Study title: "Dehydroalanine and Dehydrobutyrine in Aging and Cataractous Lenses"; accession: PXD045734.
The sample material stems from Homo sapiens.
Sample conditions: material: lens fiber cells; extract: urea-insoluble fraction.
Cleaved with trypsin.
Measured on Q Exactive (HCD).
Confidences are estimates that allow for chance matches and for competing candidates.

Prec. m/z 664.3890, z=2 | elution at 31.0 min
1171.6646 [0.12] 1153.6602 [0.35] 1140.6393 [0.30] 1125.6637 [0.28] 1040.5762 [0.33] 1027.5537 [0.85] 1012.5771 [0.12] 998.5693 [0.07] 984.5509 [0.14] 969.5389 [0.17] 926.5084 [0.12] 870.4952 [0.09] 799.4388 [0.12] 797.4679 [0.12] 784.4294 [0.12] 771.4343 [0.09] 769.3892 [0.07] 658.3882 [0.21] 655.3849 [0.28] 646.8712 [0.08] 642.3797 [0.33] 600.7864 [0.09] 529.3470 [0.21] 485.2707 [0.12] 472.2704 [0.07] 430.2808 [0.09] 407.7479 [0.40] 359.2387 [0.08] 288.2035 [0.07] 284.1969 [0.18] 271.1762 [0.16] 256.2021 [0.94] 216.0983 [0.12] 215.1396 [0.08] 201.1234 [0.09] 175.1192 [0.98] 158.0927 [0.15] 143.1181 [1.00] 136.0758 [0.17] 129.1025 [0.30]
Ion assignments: y1 +R = 175.1192 | y2 +L = 288.2035 | y3 +A = 359.2387 | y4 +A = 430.2808 | y5 +V = 529.3470 | y6 +E = 658.3882 | y7++ +R = 407.7479 | y8++ +E = 472.2704 | b2 +(+57.02)-LL = 284.1969 | b6 = 799.4388 | b8 +VA = 969.5389 | b8++ = 485.2707 | b9 +A = 1040.5762 | b10 +L = 1153.6602 | y1-NH3 = 158.0927 | y2-NH3 = 271.1762 | y7-NH3 = 797.4679 | y8-NH3 = 926.5084 | y9-NH3 = 1027.5537 | y10-NH3 = 1140.6393 | a1 = 143.1181 | a2 = 256.2021 | a6 = 771.4343 | a9 = 1012.5771 | a10 = 1125.6637 | parent-H2O++ = 655.3849 | int. LT = 215.1396
Peptide call: (+57.02)-LLTEREVAALR (confidence 0.75)